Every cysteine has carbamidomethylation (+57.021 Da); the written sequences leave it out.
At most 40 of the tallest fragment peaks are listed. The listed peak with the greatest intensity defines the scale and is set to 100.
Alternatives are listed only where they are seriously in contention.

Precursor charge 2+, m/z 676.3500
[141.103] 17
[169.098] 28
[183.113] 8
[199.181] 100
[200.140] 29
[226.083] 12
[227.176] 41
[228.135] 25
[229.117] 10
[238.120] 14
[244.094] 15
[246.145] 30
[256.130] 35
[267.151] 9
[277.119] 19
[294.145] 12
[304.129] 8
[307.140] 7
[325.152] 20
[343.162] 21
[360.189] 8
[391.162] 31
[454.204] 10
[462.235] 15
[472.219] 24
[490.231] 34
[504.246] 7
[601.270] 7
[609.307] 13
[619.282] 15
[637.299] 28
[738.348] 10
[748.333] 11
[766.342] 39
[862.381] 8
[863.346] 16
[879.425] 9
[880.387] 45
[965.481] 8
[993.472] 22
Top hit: ILPASSFFENLN
Confidence: probable
Mass error: +2.6 ppm | Matched intensity: 53%
Peak identities: 199.181: a2, 227.176: b2, 766.342: y6-NH3, 256.130: PAS internal, 490.231: PASSF internal, 391.162: FEN internal, 246.145: y2, 637.299: PASSFF internal, 228.135: y2-H2O, 343.162: y3-NH3, 619.282: y5-NH3, 238.120: PAS-H2O internal, 229.117: y2-NH3, 360.189: y3, 504.246: FENL internal

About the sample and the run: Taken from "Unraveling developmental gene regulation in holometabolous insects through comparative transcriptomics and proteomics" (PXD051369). Origin (species): Bombyx mori. Sample conditions: material: whole animal; time: pupa, day 3 post-pupation; stage: pupa. Cleavage enzyme: trypsin. MS instrument: Orbitrap Exploris 480 | fragmentation: HCD.